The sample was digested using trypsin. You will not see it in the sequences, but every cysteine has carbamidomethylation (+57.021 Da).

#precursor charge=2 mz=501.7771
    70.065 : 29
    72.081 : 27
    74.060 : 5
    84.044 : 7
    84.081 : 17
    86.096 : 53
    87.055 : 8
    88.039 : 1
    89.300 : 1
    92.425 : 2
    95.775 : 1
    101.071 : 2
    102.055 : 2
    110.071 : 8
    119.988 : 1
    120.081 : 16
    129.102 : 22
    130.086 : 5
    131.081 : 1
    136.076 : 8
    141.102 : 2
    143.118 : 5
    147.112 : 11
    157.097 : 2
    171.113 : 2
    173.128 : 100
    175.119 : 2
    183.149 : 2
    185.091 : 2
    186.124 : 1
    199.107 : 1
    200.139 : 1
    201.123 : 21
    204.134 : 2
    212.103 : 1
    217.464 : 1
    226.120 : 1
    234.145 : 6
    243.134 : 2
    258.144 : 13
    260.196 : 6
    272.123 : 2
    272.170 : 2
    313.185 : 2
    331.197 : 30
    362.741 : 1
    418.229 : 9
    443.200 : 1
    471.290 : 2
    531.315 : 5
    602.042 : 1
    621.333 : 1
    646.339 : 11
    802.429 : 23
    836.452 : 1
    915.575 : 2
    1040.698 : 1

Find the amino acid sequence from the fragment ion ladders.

The precursor at m/z 501.7771, charge 2+, has a neutral mass of 1001.540 Da.

The y-ion series, read from the C-terminus, with a start of 19.018 (water plus a proton):
y1 147.112: +128.094 = K
y2 234.145: +87.033 = S
y3 331.197: +97.052 = P
y4 418.229: +87.032 = S
y5 531.315: +113.086 = L/I
y6 646.339: +115.024 = D
y? 802.429: +156.090 = maybe R, or G + V; order not shown
From the last y ion to the intact peptide (MH+): 200.12 = maybe L/I + S, or T + V; order not shown

b series, read from the N-terminus, starting from a proton (1.007):
b2 201.123: +200.116 = maybe L/I + S, or T + V; order not shown
b3 258.144: +57.021 = G

Between the cleavages of b 258.144 and y 646.339, by the precursor mass: 99.07 = V

Partial sequence: [200.116]GVDLSPSK. L stands for leucine or isoleucine, which have the same mass.

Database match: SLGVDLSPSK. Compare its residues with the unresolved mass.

SL weighs 200.116, for the gap of 200.116.
Peptide mass: 1001.539 Da (calculated).

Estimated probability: 0.99
Annotation: a2+ 173.13, immonium L/I 86.10, y3+ 331.20, immonium P 70.07, immonium V 72.08, y8+ 802.43, y1-H2O+ 129.10, b2+ 201.12, immonium K-NH3 84.08, b3+ 258.14, y6+ 646.34, y1+ 147.11, y4+ 418.23, y2+ 234.15, y5+ 531.32, y1-NH3+ 130.09, int LG-CO 143.12, y3-H2O+ 313.19, int GV 157.10, int SP 185.09, int LG 171.11, int GVD 272.12, immonium D 88.04